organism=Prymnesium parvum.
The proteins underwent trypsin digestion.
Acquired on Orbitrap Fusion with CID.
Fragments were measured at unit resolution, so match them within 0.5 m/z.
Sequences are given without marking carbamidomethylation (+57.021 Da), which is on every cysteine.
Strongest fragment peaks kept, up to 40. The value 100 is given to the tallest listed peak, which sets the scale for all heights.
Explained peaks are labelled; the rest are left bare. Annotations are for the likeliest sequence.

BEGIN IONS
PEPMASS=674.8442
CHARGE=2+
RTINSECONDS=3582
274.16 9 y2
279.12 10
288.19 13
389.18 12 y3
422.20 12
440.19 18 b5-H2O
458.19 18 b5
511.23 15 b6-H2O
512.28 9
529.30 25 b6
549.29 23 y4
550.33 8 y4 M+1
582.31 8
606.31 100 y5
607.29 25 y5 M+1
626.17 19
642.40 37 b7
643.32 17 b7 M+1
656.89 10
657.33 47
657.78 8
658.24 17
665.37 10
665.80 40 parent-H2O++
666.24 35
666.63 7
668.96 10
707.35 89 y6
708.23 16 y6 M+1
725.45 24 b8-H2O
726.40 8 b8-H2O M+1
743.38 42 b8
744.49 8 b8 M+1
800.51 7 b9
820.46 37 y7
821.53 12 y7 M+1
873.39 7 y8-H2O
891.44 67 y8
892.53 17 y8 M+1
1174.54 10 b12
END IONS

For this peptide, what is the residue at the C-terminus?
R (arginine).

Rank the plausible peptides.
AATTLAITGCDVR
Match confidence: 99%